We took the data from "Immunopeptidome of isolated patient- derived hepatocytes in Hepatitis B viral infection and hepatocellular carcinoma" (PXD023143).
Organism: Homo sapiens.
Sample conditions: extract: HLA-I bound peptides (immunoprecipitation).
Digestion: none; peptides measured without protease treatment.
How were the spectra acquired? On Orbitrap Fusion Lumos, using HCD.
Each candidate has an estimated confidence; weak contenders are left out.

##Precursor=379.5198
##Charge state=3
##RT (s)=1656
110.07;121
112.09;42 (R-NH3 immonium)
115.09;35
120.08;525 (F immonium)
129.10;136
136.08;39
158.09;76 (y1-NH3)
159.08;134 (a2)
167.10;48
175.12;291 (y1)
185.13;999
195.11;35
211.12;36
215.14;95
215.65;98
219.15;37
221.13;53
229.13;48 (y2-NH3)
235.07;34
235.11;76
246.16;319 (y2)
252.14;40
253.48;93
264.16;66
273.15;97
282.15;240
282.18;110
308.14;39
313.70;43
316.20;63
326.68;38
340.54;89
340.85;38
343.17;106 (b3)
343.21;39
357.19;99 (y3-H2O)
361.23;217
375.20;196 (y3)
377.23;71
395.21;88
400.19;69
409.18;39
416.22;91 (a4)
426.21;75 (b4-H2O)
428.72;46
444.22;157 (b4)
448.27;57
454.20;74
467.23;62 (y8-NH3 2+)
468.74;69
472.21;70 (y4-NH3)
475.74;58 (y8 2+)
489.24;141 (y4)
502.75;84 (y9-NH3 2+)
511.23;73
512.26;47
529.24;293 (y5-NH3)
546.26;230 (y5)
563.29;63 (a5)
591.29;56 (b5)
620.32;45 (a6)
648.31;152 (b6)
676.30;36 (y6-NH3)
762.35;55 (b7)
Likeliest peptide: DARTFGNEAR (prob. 0.99)
Elemental formula: C46H73N17O17 | Intensity explained: 49% | Protein match: Inactive histone-lysine N-methyltransferase 2E (KMT2E, Q8IZD2) | Position in protein: 396-405 | Organism: Homo sapiens | Measured neutral mass: 1135.538 Da